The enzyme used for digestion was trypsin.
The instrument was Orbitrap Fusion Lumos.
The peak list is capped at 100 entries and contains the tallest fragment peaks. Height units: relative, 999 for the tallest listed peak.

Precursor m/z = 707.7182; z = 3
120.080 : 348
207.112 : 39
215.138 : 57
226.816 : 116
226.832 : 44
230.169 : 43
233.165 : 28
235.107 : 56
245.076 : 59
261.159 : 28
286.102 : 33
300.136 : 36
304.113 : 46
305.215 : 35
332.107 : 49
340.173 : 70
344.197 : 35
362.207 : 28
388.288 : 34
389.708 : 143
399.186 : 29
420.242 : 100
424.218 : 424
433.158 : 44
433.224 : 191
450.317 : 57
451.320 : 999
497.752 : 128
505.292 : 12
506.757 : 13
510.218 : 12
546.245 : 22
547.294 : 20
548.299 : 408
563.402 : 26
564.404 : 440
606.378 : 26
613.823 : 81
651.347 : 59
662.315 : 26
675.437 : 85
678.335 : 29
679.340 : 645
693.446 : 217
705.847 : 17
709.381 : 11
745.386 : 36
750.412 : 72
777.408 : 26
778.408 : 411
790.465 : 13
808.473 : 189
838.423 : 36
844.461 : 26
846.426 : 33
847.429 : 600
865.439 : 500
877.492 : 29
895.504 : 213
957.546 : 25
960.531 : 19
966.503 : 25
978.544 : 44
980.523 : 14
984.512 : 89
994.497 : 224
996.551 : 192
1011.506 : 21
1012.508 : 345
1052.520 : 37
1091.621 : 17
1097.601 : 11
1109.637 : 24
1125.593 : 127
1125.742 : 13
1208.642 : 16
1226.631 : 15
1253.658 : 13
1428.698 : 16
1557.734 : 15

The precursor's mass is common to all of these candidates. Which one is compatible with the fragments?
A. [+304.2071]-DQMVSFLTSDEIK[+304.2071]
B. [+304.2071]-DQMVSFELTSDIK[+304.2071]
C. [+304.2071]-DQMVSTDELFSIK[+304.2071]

A: [+304.2071]-DQMVSFLTSDEIK[+304.2071].

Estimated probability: 99%
Peak assignments: 451.32 y(1)+, 564.40 y(2)+, 693.45 y(3)+, 808.47 y(4)+, 895.50 y(5)+, 996.55 y(6)+, 1109.64 y(7)+, 420.24 b(1)+, 548.30 b(2)+, 679.34 b(3)+, 778.41 b(4)+, 865.44 b(5)+, 1012.51 b(6)+, 1125.59 b(7)+, 1226.63 b(8)+, 1428.70 b(10)+, 1557.73 b(11)+, 675.44 y(3)-H2O+, 790.47 y(4)-H2O+, 877.49 y(5)-H2O+, 978.54 y(6)-H2O+, 1091.62 y(7)-H2O+, 662.32 b(3)-NH3+, 847.43 b(5)-H2O+, 994.50 b(6)-H2O+, 651.35 a(3)+, 750.41 a(4)+, 984.51 a(6)+, 1097.60 a(7)+, 207.11 int. SF-CO, 215.14 int. LT, 233.17 int. FL-CO, 235.11 int. SF, 245.08 int. DE, 261.16 int. FL, 286.10 int. TSD-H2O, 304.11 int. TSD, 332.11 int. SDE, 344.20 int. FLT-H2O, 362.21 int. FLT, 433.16 int. TSDE, 120.08 immonium F, 305.22 cleaved tag